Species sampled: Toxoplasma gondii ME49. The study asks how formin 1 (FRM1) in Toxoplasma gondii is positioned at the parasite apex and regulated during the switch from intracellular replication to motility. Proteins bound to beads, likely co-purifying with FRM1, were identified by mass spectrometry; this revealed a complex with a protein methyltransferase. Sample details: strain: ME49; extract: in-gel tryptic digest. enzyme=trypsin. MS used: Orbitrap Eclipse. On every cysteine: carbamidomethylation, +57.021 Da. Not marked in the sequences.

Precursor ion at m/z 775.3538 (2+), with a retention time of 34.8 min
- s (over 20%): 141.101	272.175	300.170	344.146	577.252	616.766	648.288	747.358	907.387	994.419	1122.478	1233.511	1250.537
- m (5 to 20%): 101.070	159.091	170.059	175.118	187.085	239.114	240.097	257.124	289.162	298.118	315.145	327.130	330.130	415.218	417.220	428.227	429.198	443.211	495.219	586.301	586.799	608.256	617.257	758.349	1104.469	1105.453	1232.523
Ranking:
- LWQQSCVACGANR: 99%
Mods: only the fixed ones
Chemical formula: C63H100N22O20S2
Precursor error: +0.3 ppm
From protein: Eukaryotic initiation factor-2 beta, putative (TGME49_235540, A0A125YH36)
Position in protein: 196-208
Species: Toxoplasma gondii
Residues whose order the peaks leave open: L1-W2, G10-A11
Ion assignments: y9 (994.419), y10 (1122.478), y11 (1250.537), y6 (648.288), y8 (907.387), b2 (300.170), y11-H2O²⁺ (616.766), y5 (577.252), a2 (272.175), y11-NH3 (1233.511), y7 (747.358), y4 (417.220), y1 (175.118), y10-NH3 (1105.453), y10-H2O (1104.469), b3 (428.227), immonium W (159.091), int WQ (315.145), immonium Q (101.070), int QQ (257.124), y11-H2O (1232.523), y2 (289.162), y11-NH3²⁺ (617.257)